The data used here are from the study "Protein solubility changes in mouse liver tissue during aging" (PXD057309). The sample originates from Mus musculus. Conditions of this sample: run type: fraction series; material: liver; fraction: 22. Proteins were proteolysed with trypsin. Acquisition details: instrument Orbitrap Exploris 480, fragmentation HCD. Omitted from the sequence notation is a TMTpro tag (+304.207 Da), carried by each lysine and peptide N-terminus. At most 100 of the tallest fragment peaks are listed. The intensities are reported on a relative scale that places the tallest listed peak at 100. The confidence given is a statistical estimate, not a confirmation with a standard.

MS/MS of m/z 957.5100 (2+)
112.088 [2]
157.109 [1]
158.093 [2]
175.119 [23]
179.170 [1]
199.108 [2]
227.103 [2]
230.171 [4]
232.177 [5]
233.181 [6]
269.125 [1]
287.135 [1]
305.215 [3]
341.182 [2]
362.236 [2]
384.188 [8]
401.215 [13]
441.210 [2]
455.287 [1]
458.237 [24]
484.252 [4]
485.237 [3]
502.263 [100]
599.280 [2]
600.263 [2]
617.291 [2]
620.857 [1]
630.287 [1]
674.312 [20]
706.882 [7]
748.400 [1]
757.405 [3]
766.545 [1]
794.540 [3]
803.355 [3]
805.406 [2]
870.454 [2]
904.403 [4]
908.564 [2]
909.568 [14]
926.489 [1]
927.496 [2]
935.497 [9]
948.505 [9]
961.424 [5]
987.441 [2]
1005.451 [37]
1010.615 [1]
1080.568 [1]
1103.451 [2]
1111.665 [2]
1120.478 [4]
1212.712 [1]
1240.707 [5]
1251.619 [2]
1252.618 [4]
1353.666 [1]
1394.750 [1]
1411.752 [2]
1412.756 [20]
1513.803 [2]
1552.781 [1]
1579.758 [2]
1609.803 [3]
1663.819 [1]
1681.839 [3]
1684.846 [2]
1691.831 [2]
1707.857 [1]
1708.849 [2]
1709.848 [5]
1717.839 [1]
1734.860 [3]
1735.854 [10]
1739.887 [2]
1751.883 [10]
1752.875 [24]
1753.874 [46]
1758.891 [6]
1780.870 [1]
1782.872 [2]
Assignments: 112.088 immonium R-NH3 | 157.109 y1-H2O | 158.093 y1-NH3 | 175.119 y1 | 199.108 int. TP | 227.103 int. PE | 287.135 y2-NH3 | 305.215 intact tag | 362.236 b1 | 384.188 y3-NH3 | 401.215 y3 | 484.252 y4-H2O | 485.237 y4-NH3 | 502.263 y4 | 599.280 y5-H2O | 600.263 y5-NH3 | 617.291 y5 | 620.857 b6++ | 674.312 y6 | 706.882 b8++ | 748.400 b9-H2O++ | 757.405 b9++ | 766.545 a2 | 794.540 b2 | 803.355 y7 | 870.454 b11++ | 904.403 y8 | 909.568 b3 | 948.505 prec-H2O++ | 987.441 y9-H2O | 1005.451 y9 | 1010.615 b4 | 1103.451 y10-NH3 | 1111.665 b5 | 1120.478 y10 | 1212.712 a6 | 1240.707 b6 | 1394.750 b8-H2O | 1412.756 b8 | 1513.803 b9 | 1552.781 y11 | 1739.887 b11
Peptide call: GKDTTEGDTPER
Certainty: 0.99
PTMs: only the fixed ones | Formula: C67[13C]14H134N18[15N]4O30 | Monoisotopic mass: 1912.9987 Da | Error: +3.5 ppm | Share of listed intensity explained: 61% | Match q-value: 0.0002 | Protein: Bile salt export pump (Abcb11, Q9QY30) | Position in protein: 671-682 | Organism: Mus musculus | Measured neutral mass: 1913.005 Da | Order taken from the database: P10-E11